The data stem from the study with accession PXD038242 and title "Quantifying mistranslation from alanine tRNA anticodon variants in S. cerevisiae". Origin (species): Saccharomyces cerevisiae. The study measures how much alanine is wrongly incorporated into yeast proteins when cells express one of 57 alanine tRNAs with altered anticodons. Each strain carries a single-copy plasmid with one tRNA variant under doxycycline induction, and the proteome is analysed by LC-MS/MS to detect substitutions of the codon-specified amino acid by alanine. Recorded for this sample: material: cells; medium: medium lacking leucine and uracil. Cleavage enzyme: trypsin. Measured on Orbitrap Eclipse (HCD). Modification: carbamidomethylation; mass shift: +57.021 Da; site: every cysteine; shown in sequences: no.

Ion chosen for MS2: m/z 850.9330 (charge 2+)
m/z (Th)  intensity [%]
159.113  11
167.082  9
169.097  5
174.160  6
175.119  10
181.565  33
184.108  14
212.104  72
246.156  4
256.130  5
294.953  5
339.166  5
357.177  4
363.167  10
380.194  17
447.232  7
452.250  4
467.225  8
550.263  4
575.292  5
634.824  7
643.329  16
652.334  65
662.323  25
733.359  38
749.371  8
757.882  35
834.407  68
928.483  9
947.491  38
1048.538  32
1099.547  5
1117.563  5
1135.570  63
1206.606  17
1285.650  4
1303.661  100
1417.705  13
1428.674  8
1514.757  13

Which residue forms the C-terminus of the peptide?
R (arginine).

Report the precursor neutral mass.
Neutral mass: 1699.851 Da; formula: (m/z − 1.00728) × 2.

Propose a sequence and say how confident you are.
SVPNPASTLTASQSNAR
Conf.: very high, 99%

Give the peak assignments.
y13: 1303.661
PN internal: 212.104
y8: 834.407
y13^2: 652.334
y11: 1135.570
y7: 733.359
y9: 947.491
y15^2: 757.882
y10: 1048.538
y6: 662.323
y12: 1206.606
b4-H2O: 380.194
y13-H2O^2: 643.329
PN-CO internal: 184.108
y14: 1417.705
y15: 1514.757
a2: 159.113
y1: 175.119
PNPAS internal: 467.225
y15-NH3^2: 749.371
y4: 447.232
b2-H2O: 169.097
PAS internal: 256.130
y11-H2O: 1117.563
y5: 575.292
y13-H2O: 1285.650
y2: 246.156
PAST internal: 357.177

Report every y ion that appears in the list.
y1, y2, y4, y5, y6, y7, y8, y9, y10, y11, y12, y13, y14 and y15.

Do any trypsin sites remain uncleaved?
Missed cleavages: none.

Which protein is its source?
Myosin-5 (MYO5, Q04439), residues 1027 to 1043.